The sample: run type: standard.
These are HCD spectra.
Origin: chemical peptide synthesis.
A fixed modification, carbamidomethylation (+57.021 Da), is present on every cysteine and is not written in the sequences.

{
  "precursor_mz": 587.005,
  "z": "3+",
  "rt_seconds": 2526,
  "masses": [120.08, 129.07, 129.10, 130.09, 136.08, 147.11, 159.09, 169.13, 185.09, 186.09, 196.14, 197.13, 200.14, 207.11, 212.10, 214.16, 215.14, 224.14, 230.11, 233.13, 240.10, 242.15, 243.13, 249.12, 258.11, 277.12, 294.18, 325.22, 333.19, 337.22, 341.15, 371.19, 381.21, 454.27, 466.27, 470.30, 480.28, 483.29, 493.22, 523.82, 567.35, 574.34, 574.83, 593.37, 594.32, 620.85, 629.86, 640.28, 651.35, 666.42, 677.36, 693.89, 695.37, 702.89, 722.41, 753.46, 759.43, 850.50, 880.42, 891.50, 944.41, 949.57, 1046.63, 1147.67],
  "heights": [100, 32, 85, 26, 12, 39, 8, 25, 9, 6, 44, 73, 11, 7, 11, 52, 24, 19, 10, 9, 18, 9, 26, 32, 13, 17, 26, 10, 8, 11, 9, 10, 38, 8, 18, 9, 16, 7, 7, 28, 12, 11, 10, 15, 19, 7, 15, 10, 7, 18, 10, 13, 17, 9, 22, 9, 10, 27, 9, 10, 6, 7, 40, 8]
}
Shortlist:
- QILEQTPVKELVSFK [0.99]
Formula: C81H135N19O24; Explained intensity: 76%; Stretches of unproven order: Q1-I2, E4-Q5
Peak identities: 120.08 F immonium, 129.10 y1-H2O, 130.09 y1-NH3, 147.11 y1, 169.13 PV-CO internal, 197.13 PV internal, 212.10 QT-H2O internal, 214.16 a2, 215.14 LE-CO internal, 224.14 b2-H2O, 230.11 QT internal, 240.10 EQ-H2O internal, 242.15 b2, 243.13 LE internal, 258.11 EQ internal, 294.18 y2, 325.22 PVK internal, 337.22 b3-H2O, 381.21 y3, 466.27 b4-H2O, 470.30 VKEL internal, 480.28 y4, 523.82 y9^2+, 567.35 PVKEL internal, 574.34 y10^2+, 593.37 y5, 594.32 b5-H2O, 629.86 y11-NH3^2+, 666.42 PVKELV internal, 693.89 y12-H2O^2+, 695.37 b6-H2O, 702.89 y12^2+, 722.41 y6, 759.43 y13^2+, 850.50 y7, 891.50 b8-H2O, 949.57 y8, 1046.63 y9, 1147.67 y10